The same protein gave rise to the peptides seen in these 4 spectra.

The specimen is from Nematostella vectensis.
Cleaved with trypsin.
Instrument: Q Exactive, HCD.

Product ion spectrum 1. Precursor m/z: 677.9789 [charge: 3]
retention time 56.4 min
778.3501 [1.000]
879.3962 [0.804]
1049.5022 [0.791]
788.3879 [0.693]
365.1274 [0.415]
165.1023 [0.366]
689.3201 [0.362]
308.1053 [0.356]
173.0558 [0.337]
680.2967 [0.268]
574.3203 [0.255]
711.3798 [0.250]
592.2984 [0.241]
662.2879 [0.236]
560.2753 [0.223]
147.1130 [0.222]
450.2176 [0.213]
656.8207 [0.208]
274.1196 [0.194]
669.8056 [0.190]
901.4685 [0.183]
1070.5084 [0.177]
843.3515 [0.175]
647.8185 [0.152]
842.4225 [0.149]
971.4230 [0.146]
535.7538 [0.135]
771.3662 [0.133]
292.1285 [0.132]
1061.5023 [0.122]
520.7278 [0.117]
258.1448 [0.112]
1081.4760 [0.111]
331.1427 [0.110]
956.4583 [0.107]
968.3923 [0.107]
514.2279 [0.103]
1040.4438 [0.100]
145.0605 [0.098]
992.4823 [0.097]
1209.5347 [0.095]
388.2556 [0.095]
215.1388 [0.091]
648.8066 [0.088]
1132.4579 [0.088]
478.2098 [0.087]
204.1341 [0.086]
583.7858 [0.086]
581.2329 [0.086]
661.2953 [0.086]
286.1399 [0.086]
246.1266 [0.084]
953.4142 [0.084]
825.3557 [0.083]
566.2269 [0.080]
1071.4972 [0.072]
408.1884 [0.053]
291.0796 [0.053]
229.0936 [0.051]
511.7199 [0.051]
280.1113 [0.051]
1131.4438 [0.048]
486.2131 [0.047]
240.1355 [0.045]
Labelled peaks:
147.1130 → y1 +K
204.1341 → y2 +G
560.2753 → y5 +NNQ
689.3201 → y6 +E
788.3879 → y7 +V
901.4685 → y8 +I
1061.5023 → y9 +C(cam)
581.2329 → b5
680.2967 → b6 +V
843.3515 → b7 +Y
971.4230 → b8 +Q
486.2131 → b8^2
1131.4438 → b9 +C(cam)
566.2269 → b9^2
771.3662 → y7-NH3
879.3962 → y15-NH3^2
662.2879 → b6-H2O
825.3557 → b7-H2O
953.4142 → b8-H2O
286.1399 → internal-EGV
Top candidate: EQHEGVYQC(cam)IVENNQGK (0.99)
Looks chimeric with: FC(cam)GITPTC(cam)STGR (2+, m/z 678.81): b2 308.1053, b3 365.1274, b4 478.2098, y7 778.3501, y9 992.4823, y10 1049.5022, y11 1209.5347

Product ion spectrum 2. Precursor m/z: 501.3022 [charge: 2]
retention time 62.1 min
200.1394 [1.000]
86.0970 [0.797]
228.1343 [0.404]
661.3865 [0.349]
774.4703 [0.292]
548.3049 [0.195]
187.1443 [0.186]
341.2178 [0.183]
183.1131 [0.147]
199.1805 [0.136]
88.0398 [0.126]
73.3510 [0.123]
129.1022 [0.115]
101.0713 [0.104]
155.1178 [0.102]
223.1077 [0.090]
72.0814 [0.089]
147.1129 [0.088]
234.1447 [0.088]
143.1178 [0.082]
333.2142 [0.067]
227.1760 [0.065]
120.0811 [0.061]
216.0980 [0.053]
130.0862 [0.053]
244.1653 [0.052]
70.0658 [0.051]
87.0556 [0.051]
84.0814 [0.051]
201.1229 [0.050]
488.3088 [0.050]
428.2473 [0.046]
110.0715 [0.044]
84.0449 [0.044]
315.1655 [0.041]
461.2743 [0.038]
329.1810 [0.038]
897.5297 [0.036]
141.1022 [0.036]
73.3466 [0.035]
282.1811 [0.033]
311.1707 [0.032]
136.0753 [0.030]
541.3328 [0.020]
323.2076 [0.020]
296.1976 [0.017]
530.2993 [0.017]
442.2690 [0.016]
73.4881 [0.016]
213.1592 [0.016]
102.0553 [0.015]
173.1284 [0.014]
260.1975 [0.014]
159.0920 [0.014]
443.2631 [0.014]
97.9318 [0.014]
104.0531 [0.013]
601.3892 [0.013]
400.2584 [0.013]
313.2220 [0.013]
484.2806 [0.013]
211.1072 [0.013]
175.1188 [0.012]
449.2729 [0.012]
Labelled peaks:
147.1129 → y1 +K
234.1447 → y2 +S
333.2142 → y3 +V
461.2743 → y4 +Q
548.3049 → y5 +S
661.3865 → y6 +I
774.4703 → y7 +I
228.1343 → b2 +NL
341.2178 → b3 +I
541.3328 → b5 +IS
129.1022 → y1-H2O
130.0862 → y1-NH3
443.2631 → y4-H2O
530.2993 → y5-H2O
211.1072 → b2-NH3
323.2076 → b3-H2O
87.0556 → a1
200.1394 → a2
313.2220 → a3
173.1284 → internal-IS-CO
183.1131 → internal-IS-H2O
199.1805 → internal-LI-CO
201.1229 → internal-IS
216.0980 → internal-SQ
227.1760 → internal-LI
311.1707 → internal-ISQ-H2O
315.1655 → internal-SQV
329.1810 → internal-ISQ
428.2473 → internal-ISQV
442.2690 → internal-IISQ
72.0814 → imm V
84.0449 → imm Q-NH3
84.0814 → imm K-NH3
86.0970 → imm L/I
101.0713 → imm Q
Top candidate: NLIISQVSK (0.99)

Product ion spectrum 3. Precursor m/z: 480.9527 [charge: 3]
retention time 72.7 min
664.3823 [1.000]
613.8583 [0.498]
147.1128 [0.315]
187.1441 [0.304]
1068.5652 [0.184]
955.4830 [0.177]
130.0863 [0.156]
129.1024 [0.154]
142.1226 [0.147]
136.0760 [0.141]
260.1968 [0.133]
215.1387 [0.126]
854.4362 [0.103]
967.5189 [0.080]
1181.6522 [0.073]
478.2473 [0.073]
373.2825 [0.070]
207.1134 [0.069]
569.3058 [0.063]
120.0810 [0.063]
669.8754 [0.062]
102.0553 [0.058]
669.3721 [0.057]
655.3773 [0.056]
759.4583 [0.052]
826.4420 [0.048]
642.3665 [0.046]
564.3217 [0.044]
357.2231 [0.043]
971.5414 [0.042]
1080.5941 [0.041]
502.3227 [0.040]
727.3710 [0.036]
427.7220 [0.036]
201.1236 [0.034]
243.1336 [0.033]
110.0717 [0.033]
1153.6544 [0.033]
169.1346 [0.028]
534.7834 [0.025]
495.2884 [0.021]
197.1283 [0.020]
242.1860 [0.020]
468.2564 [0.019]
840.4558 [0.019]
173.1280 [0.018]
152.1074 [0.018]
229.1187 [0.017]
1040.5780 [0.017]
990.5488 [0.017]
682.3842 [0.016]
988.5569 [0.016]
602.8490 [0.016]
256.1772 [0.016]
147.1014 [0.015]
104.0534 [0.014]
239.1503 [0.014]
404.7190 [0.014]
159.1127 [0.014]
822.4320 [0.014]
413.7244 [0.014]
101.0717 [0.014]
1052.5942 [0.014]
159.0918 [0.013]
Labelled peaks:
147.1128 → y1 +K
260.1968 → y2 +I
373.2825 → y3 +L
187.1441 → y3^2
502.3227 → y4 +E
759.4583 → y7 +ASV
971.5414 → y9 +PD
564.3217 → y10^2 +R
613.8583 → y11^2 +V
664.3823 → y12^2 +T
215.1387 → b2 +IT
682.3842 → b6
840.4558 → b8 +AS
1068.5652 → b10 +VE
534.7834 → b10^2
1181.6522 → b11 +L
129.1024 → y1-H2O
130.0863 → y1-NH3
242.1860 → y2-H2O
655.3773 → y12-H2O^2
197.1283 → b2-H2O
1040.5780 → a10
1153.6544 → a11
173.1280 → internal-TV-CO
201.1236 → internal-TV
229.1187 → internal-VE
243.1336 → internal-EL
256.1772 → internal-VR
357.2231 → internal-TVR
468.2564 → internal-VRPD
102.0553 → imm E
Top candidate: ITVRPDASVELIK (0.99)

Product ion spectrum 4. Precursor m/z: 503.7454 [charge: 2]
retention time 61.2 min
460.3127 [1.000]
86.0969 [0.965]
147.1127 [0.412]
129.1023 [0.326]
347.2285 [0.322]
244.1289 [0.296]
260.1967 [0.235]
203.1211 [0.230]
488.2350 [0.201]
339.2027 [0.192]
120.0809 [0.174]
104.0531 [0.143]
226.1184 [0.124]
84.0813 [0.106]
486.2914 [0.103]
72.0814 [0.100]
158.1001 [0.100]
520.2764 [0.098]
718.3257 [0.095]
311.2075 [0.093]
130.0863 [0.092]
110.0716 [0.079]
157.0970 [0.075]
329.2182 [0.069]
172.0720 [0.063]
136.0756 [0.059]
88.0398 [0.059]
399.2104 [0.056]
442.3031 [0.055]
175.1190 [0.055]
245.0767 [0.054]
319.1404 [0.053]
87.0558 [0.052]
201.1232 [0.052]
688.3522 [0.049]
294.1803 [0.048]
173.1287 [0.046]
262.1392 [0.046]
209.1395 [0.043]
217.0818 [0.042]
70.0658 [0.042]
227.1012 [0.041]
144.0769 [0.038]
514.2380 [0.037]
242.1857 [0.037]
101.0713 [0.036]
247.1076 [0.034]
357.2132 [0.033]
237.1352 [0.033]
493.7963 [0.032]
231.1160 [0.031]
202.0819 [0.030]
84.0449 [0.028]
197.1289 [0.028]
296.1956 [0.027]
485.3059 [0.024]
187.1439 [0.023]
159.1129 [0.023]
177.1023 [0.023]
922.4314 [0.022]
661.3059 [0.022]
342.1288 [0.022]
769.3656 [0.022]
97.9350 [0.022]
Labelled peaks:
147.1127 → y1 +K
262.1392 → y2 +D
488.2350 → y4 +PE
688.3522 → y6 +SI
172.0720 → b2 +NG
319.1404 → b3 +F
129.1023 → y1-H2O
130.0863 → y1-NH3
244.1289 → y2-H2O
87.0558 → a1
144.0769 → a2
342.1288 → internal-PED
70.0658 → imm P
84.0449 → imm E-H2O
84.0813 → imm K-NH3
86.0969 → imm L/I
88.0398 → imm D
120.0809 → imm F
Top candidate: NGFSIPEDK (0.99)

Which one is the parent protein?
Neuroglian (NEMVEDRAFT_v1g240518, A7RT95).

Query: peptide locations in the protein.
NGFSIPEDK (362-370), NLIISQVSK (374-382), EQHEGVYQCIVENNQGK (383-399), ITVRPDASVELIK (596-608).

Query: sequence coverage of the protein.
They cover 48 of 1349 residues (4%).